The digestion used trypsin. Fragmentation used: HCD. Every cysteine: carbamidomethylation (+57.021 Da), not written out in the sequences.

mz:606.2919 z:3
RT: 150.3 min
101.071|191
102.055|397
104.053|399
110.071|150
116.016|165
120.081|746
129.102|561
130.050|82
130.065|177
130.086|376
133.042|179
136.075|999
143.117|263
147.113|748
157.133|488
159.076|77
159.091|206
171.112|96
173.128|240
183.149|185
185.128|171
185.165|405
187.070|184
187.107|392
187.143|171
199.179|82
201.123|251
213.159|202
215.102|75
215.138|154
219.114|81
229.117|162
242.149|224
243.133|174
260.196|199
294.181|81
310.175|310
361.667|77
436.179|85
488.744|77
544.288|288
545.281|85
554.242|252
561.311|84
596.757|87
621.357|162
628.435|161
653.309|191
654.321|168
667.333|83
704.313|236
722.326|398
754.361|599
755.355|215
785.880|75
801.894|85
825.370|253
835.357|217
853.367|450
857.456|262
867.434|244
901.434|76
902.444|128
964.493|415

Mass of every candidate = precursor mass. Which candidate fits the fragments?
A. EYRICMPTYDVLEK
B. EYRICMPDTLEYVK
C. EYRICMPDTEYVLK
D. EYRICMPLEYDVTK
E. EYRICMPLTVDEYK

The answer is E. Looking at matched b and y ions, we get 6 for A, 6 for B, 7 for C, 7 for D and 10 for E.

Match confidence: secure
Fragment assignments:
y1	147.11
y2	310.18
y4	554.24
y5	653.31
y6	754.36
y7	867.43
y8	964.49
b5	722.33
b5^2	361.67
b6	853.37
y1-H2O	129.10
y1-NH3	130.09
b4-H2O	544.29
b5-H2O	704.31
b6-H2O	835.36
a1	102.06
a6	825.37
TV-CO internal	173.13
VD-CO internal	187.11
LT-CO internal	187.14
TV internal	201.12
VD internal	215.10
LT internal	215.14
imm M	104.05
imm C(cam)	133.04
imm Y	136.08